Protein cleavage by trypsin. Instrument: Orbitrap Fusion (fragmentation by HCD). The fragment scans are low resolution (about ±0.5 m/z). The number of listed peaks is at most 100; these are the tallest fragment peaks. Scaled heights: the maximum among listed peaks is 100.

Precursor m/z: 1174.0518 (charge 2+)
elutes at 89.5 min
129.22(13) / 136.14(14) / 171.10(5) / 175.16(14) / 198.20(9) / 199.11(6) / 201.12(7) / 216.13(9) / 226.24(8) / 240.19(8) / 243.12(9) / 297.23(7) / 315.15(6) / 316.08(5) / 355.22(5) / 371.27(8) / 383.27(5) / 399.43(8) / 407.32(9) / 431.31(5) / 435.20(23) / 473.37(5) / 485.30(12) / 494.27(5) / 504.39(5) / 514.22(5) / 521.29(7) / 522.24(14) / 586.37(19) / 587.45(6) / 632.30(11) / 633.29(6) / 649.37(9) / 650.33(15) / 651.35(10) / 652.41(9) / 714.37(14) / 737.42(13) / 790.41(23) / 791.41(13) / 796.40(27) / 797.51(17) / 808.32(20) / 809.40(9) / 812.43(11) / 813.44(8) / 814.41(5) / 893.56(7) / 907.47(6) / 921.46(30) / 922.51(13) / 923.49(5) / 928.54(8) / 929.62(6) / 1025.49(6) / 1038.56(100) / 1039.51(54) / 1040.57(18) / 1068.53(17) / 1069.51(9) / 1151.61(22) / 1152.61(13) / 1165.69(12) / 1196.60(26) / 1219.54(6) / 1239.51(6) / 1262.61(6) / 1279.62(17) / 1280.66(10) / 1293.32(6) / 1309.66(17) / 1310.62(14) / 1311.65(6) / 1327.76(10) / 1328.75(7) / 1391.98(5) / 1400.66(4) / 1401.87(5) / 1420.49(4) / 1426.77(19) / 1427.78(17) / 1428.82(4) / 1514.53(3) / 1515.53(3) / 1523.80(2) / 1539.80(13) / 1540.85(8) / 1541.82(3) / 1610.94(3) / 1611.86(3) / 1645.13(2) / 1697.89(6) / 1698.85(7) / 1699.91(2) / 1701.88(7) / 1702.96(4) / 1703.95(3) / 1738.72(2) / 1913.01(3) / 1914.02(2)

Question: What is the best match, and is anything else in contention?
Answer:
- [-17.0265]-QWHSQSALFQIPEYSMGQAR (prob. 0.99)

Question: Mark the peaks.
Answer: 136.14 (imm(Y)); 175.16 (y1); 407.32 (a3); 431.31 (y4); 435.20 (b3); 494.27 (a4); 522.24 (b4); 632.30 (b5-18 or y6-17); 649.37 (y6); 650.33 (b5); 737.42 (b6); 790.41 (b7-18); 808.32 (b7); 809.40 (b7 M+1); 812.43 (y7); 921.46 (b8); 922.51 (b8 M+1); 1025.49 (y18^2+); 1038.56 (y9); 1039.51 (y9 M+1); 1068.53 (b9); 1069.51 (b9 M+1); 1151.61 (y10); 1152.61 (y10 M+1); 1196.60 (b10); 1262.61 (y11-17); 1279.62 (y11); 1280.66 (y11 M+1); 1309.66 (b11); 1310.62 (b11 M+1); 1426.77 (y12); 1427.78 (y12 M+1); 1539.80 (y13); 1540.85 (y13 M+1); 1610.94 (y14); 1611.86 (y14 M+1); 1697.89 (y15); 1698.85 (b14); 1699.91 (b14 M+1); 1913.01 (y17); 1914.02 (y17 M+1)

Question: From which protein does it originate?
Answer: Dynamin-binding protein (DNMBP, Q6XZF7), residues 132 to 151.

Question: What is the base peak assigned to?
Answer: m/z 1038.56 corresponds to y9, i.e. the last 9 residues (PEYSMGQAR), charge 1+.

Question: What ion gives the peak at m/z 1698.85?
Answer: Peak m/z 1698.85 -> b14: the first 14 residues (QWHSQSALFQIPEY), charge 1+.

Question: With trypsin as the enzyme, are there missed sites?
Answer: No missed sites.